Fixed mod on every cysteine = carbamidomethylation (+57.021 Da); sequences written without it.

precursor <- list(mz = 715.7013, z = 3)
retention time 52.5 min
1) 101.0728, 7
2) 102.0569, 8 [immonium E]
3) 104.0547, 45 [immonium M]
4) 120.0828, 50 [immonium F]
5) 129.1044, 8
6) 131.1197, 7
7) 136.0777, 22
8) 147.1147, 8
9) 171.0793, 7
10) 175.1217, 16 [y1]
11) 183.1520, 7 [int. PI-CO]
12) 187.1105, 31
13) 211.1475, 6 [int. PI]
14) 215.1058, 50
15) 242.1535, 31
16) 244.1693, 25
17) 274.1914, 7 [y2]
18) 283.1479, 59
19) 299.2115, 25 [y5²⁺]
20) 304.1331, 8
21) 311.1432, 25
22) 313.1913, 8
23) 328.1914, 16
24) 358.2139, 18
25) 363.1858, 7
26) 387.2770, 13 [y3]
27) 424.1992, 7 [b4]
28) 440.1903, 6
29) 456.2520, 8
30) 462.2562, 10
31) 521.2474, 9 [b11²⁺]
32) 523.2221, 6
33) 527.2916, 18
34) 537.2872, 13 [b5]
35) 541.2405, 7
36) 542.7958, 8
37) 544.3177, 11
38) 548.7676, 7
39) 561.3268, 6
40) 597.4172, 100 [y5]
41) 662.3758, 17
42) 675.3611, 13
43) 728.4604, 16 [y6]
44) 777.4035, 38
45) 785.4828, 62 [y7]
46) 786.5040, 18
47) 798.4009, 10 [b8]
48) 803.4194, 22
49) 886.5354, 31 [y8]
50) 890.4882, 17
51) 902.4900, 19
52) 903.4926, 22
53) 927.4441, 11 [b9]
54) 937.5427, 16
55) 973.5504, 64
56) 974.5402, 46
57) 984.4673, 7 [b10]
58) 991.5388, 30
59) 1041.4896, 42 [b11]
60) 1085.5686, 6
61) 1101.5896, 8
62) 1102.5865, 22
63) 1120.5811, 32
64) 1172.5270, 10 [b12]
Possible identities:
- ATNHLGGFEGGMSTGMPIIVR: 99%
Formula: C92H149N27O28S2; Monoisotopic mass: 2144.0507 Da; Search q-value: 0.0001; Observed mass: 2144.082 Da; Stretches of unproven order: A1-H4, G6-F8, P17-I18
Another precursor seems to contribute: DVLQAVQMSVNPK [z=2] - 147.11 (y1), 215.11 (b2), 244.17 (y2), 328.19 (b3), 358.21 (y3), 456.25 (b4), 527.29 (b5), 544.32 (y5), 675.36 (y6), 803.42 (y7), 902.49 (y8), 1101.59 (y10)

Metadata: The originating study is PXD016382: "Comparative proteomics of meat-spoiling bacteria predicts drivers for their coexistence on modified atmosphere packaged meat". Conditions of this sample: material: bacterial cells; medium: meat simulation medium; time: exponential growth phase. Protein digestion was performed with trypsin. Measured on Q Exactive HF-X (HCD).